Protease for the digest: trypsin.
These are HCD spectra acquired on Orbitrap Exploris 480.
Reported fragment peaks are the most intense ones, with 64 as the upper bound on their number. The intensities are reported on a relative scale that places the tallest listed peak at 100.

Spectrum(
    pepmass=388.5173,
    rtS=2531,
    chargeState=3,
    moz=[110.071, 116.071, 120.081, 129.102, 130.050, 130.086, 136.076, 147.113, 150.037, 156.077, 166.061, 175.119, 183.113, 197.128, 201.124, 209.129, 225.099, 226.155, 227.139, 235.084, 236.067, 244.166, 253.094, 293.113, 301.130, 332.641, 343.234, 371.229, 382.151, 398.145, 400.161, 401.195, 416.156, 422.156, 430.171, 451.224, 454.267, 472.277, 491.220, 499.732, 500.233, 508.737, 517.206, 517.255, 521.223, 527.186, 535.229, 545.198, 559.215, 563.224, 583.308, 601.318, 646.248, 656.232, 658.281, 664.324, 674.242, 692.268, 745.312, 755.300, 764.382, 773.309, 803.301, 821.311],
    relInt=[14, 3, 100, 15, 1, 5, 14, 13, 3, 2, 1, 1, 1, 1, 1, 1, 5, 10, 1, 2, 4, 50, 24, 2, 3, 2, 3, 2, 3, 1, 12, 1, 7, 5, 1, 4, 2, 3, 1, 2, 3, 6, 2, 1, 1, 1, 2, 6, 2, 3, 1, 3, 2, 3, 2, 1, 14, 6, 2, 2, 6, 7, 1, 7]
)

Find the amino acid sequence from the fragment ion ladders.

Precursor record: m/z 388.5173 | charge 3+ | neutral mass 1162.530 Da.

Start at 19.018 (water plus a proton) and follow the y series from the C-terminus:
y1 147.113: +128.095 = K
y2 244.166: +97.053 = P
y3 343.234: +99.068 = V
y4 472.277: +129.043 = E
y5 601.318: +129.041 = E
y6 764.382: +163.064 = Y
End of the y ladder to MH+: 399.16 = a gap of unknown composition

Take a proton (1.007) as the start and read the b series from the N-terminus:
b(n) 400.161: +399.154 = a gap of unknown composition
b(n) 563.224: +163.063 = Y
b(n) 692.268: +129.044 = E
b(n) 821.311: +129.043 = E
The gap from the last b ion to the whole peptide (MH+, less water) is 324.22, which corresponds to a gap of unknown composition

These steps get as far as [399.154 Da]YEEVPK, leaving the gaps open.

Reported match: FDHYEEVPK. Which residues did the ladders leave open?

Gap 399.154 -> FDH (399.154)
The whole peptide comes to 1162.529 Da, against 1162.530 measured.

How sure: 0.99
Assignments:
- 147.113: y1
- 244.166: y2
- 343.234: y3
- 472.277: y4
- 601.318: y5
- 764.382: y6
- 451.224: y7^2
- 508.737: y8^2
- 400.161: b3
- 563.224: b4
- 692.268: b5
- 821.311: b6
- 129.102: y1-H2O
- 130.086: y1-NH3
- 226.155: y2-H2O
- 227.139: y2-NH3
- 454.267: y4-H2O
- 583.308: y5-H2O
- 499.732: y8-H2O^2
- 382.151: b3-H2O
- 803.301: b6-H2O
- 535.229: a4
- 197.128: int VP
- 225.099: int DH-CO
- 253.094: int DH
- 293.113: int YE
- 301.130: int HY
- 416.156: int DHY
- 422.156: int YEE
- 430.171: int HYE
- 521.223: int YEEV
- 545.198: int DHYE
- 559.215: int HYEE
- 110.071: immonium H
- 120.081: immonium F
- 136.076: immonium Y